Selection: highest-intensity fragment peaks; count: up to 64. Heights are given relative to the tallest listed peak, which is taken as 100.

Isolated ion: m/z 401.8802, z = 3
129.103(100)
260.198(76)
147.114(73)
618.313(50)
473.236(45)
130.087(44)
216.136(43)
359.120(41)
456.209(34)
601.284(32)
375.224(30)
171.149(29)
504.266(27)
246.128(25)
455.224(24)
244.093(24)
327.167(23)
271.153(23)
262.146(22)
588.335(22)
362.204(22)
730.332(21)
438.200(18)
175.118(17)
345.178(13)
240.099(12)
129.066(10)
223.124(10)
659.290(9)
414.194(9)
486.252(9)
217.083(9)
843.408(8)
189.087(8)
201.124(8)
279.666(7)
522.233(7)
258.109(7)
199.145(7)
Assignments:
- 147.114: y_1
- 260.198: y_2
- 375.224: y_3
- 504.266: y_4
- 618.313: y_5
- 216.136: b_2
- 345.178: b_3
- 473.236: b_4
- 129.103: y_1-H2O
- 130.087: y_1-NH3
- 486.252: y_4-H2O
- 601.284: y_5-NH3
- 327.167: b_3-H2O
- 455.224: b_4-H2O
- 456.209: b_4-NH3
- 240.099: internal-EQ-H2O
- 244.093: internal-NE
- 258.109: internal-EQ
- 359.120: internal-NED
Proposed peptides:
1) SKEQINEDIK [near certain, 99%]
Modifications: none
Mass error: +3.7 ppm
Explained intensity: 71%
Cleavages seen: 8 of 9
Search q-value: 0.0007
Measured neutral mass: 1202.619 Da
Stretches of unproven order: S1-K2

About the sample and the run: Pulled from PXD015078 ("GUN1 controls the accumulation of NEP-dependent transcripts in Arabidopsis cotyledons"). Derived from Arabidopsis thaliana. Sample conditions: strain: Col-0; genotype: wild type; material: seedlings (cotyledons); treatment: none (no lincomycin); time: 6 days after sowing; extract: soluble protein fraction. Proteins were digested with trypsin. The spectra were recorded on Q Exactive.